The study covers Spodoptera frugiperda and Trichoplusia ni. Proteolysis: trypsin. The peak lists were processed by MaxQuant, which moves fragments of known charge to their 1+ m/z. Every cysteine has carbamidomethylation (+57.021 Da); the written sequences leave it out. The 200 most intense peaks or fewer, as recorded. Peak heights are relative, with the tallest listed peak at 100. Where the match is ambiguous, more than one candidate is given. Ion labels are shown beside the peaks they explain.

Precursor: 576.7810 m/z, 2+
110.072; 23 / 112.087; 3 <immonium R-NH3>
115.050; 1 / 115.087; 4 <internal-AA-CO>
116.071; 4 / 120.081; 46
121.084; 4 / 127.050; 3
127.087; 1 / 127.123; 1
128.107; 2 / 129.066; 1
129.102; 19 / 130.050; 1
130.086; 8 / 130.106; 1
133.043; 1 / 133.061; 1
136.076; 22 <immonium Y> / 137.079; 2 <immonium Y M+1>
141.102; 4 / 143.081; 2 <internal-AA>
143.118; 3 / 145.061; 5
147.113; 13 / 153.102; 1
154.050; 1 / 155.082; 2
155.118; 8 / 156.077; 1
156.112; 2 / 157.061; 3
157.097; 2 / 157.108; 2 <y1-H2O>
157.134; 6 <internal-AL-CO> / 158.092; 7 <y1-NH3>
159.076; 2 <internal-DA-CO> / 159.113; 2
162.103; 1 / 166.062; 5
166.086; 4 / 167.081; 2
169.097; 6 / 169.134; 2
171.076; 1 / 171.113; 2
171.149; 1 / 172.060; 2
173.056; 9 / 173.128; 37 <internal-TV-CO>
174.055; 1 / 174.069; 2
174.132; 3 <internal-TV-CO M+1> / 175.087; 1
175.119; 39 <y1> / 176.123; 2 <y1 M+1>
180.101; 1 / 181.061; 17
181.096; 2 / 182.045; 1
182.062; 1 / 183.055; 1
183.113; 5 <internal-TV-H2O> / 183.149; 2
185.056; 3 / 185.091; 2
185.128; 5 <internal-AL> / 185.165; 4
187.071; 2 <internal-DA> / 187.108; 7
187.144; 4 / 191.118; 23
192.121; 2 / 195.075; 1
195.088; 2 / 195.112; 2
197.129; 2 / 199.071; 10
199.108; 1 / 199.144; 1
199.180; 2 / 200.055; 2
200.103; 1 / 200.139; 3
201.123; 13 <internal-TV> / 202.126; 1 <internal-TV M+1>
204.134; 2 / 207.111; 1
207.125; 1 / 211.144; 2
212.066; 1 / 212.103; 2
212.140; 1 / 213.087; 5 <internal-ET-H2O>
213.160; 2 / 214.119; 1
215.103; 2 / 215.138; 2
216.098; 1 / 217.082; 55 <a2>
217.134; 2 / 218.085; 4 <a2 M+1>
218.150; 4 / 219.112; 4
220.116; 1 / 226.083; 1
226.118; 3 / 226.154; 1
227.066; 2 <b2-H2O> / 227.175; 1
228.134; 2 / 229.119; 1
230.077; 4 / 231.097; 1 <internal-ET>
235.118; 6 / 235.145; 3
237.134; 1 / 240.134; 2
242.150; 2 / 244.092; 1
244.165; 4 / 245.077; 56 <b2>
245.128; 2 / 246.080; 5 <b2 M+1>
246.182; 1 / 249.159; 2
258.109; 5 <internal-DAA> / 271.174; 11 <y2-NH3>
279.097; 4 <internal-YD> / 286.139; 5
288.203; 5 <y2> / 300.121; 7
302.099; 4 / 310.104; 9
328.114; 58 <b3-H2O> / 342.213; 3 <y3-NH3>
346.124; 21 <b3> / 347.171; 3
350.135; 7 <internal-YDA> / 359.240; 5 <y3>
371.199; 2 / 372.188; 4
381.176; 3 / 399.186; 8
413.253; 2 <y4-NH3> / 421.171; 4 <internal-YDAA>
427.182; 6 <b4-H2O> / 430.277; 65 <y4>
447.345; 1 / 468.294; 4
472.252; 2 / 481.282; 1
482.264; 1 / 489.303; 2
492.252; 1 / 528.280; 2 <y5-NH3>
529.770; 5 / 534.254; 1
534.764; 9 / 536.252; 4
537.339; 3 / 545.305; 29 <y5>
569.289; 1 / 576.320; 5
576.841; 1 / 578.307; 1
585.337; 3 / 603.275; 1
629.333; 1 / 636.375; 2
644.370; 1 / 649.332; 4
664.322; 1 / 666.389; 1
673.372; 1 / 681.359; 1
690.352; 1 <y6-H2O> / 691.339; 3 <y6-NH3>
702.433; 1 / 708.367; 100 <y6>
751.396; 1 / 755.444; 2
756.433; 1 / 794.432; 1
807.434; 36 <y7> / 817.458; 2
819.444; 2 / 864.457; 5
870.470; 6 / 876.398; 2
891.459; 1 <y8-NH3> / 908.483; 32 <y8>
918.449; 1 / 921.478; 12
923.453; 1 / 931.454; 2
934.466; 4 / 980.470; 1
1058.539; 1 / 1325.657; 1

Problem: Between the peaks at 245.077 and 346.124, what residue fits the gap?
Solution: Here the gap is 101.047, a match for threonine (T) with its residue mass of 101.048.

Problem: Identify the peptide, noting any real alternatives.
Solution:
- DETVYDAALR, probability 99%

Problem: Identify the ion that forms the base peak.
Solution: The peak at m/z 708.367 is the ion y6, which here means the last 6 residues (YDAALR), charge 1+.

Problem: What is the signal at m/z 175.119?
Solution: The ion y1 gives the peak at m/z 175.119; it corresponds to the last residue (R), charge 1+.

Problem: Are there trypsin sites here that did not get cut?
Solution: Zero missed sites.

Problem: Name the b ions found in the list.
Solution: b2 and b3.